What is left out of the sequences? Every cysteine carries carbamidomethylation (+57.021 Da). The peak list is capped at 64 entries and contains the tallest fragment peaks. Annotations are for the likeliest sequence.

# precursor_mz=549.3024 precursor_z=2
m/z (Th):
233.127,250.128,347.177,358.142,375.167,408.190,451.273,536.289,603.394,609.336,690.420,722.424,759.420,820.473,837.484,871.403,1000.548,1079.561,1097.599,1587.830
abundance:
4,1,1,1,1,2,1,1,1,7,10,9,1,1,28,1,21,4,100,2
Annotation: {"603.394": "y4", "690.420": "y5", "837.484": "y6", "1000.548": "y7", "408.190": "b3", "820.473": "y6-NH3", "233.127": "a2", "1097.599": "parent"}
Leading candidate: PYFSK[+86.0368]TIR - 90%
Formula: C52H80N12O14
Monoisotopic mass: 1096.5917 Da
Precursor mass error: -1.3 ppm
Share of listed intensity explained: 84%
Neutral mass: 1096.590 Da

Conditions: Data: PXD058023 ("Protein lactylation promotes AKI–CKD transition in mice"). Sampled organism(s): Mus musculus. Kidney tissue ground in liquid nitrogen and lysed in 8 M urea with deacetylase inhibitors (NAM, TSA). Proteins reduced with DTT, alkylated with iodoacetamide and digested with trypsin. Lactyl-lysine peptides enriched, analysed by LC-MS/MS on a timsTOF Pro. Sample details: material: kidney. Enzymatic digestion was performed using trypsin. Mass spectrometer used: timsTOF Pro. Where isotope peaks gave a fragment's charge, it was converted to its singly charged m/z.